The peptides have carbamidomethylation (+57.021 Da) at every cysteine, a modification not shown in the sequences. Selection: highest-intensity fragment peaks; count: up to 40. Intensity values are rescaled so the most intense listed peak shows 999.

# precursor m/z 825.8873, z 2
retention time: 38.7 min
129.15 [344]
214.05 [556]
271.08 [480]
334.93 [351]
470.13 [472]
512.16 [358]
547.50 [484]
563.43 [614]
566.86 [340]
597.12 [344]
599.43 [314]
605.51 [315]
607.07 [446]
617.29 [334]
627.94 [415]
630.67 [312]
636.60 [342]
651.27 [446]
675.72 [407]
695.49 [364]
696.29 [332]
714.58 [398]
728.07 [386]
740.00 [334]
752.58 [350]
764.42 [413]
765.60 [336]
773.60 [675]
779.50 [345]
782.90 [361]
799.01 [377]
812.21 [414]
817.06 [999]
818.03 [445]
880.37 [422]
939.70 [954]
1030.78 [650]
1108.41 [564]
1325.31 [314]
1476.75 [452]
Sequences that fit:
- NVGYYDGGYYAPRR [good, 90%]
Modifications: none | Precursor mass error: +0.8 ppm | Bond coverage: 5 of 13 | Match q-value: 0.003 | Protein match: Rhodanese domain-containing protein (KEC54_12210, A0A2N9ASP4) | Observed mass: 1649.760 Da | Order taken from the database: N1-V2, G7-R13
Labelled peaks:
129.15 [344] (?)
214.05 [556] (b2)
271.08 [480] (b3)
334.93 [351] (?)
470.13 [472] (?)
512.16 [358] (?)
547.50 [484] (?)
563.43 [614] (?)
566.86 [340] (?)
597.12 [344] (b5)
599.43 [314] (?)
605.51 [315] (?)
607.07 [446] (?)
617.29 [334] (?)
627.94 [415] (?)
630.67 [312] (?)
636.60 [342] (?)
651.27 [446] (?)
675.72 [407] (?)
695.49 [364] (?)
696.29 [332] (?)
714.58 [398] (?)
728.07 [386] (?)
740.00 [334] (?)
752.58 [350] (?)
764.42 [413] (?)
765.60 [336] (?)
773.60 [675] (?)
779.50 [345] (?)
782.90 [361] (?)
799.01 [377] (?)
812.21 [414] (?)
817.06 [999] (parent-H2O 2+)
818.03 [445] (?)
880.37 [422] (?)
939.70 [954] (y8)
1030.78 [650] (?)
1108.41 [564] (?)
1325.31 [314] (?)
1476.75 [452] (b13)

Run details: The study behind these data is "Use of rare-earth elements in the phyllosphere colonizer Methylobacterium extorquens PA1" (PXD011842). Derived from Methylorubrum extorquens PA1. Conditions of this sample: strain: PA1; material: bacterial cells; setting: in planta (Arabidopsis thaliana phyllosphere). Cleavage enzyme: trypsin. Fragment spectra were generated by HCD and measured on Orbitrap Fusion. Low-resolution MS/MS; allow 0.5 m/z on fragment masses.